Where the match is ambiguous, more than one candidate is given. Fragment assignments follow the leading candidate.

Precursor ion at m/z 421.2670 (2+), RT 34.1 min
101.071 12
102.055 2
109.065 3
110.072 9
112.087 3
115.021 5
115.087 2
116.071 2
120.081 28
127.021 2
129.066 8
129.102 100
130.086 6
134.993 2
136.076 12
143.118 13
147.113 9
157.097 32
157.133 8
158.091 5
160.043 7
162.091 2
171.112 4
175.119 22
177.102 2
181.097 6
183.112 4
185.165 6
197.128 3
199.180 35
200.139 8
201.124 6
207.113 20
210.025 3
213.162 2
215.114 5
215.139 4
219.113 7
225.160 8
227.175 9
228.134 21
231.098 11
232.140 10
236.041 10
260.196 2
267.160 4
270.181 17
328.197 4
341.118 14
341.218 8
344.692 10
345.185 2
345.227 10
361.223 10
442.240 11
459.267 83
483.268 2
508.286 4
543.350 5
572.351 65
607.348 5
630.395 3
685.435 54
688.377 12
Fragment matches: 112.09 immonium R-17; 129.10 a(2); 143.12 int. IG-28; 157.10 b(2); 158.09 y(1)-17; 171.11 int. IG; 175.12 y(1); 185.17 int. VL-28; 199.18 int. LI-28; 200.14 int. IN-28; 213.16 int. VL; 215.11 y(2)-17; 227.18 int. LI; 228.13 int. IN; 232.14 y(2); 270.18 b(3); 328.20 y(3)-17; 341.22 int. LIN; 345.23 y(3); 442.24 y(4)-17; 459.27 y(4); 572.35 y(5); 685.44 y(6)
Candidates, best first:
* GVLINIGR (confident, 99%)
Modified residues: none
Chemical formula: C37H68N12O10
Mass error: +1.6 ppm
Cleavages seen: 6 of 7
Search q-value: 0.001
Observed mass: 840.519 Da
Residues whose order the peaks leave open: G1-V2

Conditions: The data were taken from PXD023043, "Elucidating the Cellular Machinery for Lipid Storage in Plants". organism=Nicotiana benthamiana. The study searches for proteins that interact with lipid droplet biogenesis factors in plants. GFP-tagged Arabidopsis LDIP and SEIPIN1 (with or without co-expressed LEC2) or free GFP were transiently expressed in Nicotiana benthamiana leaves and captured on GFP-Trap beads, and co-purified proteins were identified by mass spectrometry. Sample details: material: leaf GFP affinity capture eluate; extract: GFP-Trap pull-down, in-gel trypsin digest. The protease used was trypsin. Instrument used: Q Exactive.